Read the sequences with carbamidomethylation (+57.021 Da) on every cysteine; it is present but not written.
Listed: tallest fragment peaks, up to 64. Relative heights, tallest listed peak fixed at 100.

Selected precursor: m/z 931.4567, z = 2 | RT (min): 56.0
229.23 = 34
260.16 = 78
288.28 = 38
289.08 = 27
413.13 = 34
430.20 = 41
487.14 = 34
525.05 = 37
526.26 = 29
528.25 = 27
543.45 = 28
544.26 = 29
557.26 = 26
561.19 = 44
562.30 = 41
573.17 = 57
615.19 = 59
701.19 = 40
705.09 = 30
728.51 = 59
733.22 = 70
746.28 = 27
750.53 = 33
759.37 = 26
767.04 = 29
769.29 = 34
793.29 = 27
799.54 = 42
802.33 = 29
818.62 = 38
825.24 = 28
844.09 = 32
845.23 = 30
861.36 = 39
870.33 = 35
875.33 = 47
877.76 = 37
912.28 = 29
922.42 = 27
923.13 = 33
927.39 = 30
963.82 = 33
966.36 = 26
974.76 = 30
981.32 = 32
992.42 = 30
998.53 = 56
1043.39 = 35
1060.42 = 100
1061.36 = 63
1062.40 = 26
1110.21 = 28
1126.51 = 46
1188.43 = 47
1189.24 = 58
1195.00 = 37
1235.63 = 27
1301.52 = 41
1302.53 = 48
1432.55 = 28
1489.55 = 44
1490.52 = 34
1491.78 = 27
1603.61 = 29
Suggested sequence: MQLGMLQQAQCGLDLR
Confidence: confident
Elemental formula: C76H132N24O24S3
Monoisotopic mass: 1860.9008 Da
Mass error: -1.1 ppm
Share of listed intensity explained: 36%
Cleavages seen: 10 of 15
Measured neutral mass: 1860.899 Da
Residues the ladder does not order: M1-Q2, Q8-A9, G12-D14, L15-R16
Annotation: 260.16 [b2+], 288.28 [y2+], 413.13 [b4-NH3+], 430.20 [b4+], 544.26 [b5-NH3+], 561.19 [b5+], 573.17 [y5+], 733.22 [y6+], 802.33 [b7+], 861.36 [y7+], 912.28 [b8-H2O+], 922.42 [parent-H2O++], 1060.42 [y9+], 1061.36 [y9+ isotope], 1188.43 [y10+], 1301.52 [y11+], 1432.55 [y12+], 1489.55 [y13+], 1490.52 [y13+ isotope]

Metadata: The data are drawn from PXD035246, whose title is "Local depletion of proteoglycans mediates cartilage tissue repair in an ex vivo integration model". Species sampled: Sus scrofa domesticus. Recorded for this sample: material: articular cartilage explant; medium: SILAC DMEM with 10% dialyzed FBS, heavy arginine and lysine. Protein cleavage by trypsin. Fragmentation: HCD; instrument: Orbitrap Fusion Lumos. Fragment m/z values are accurate only to about 0.5.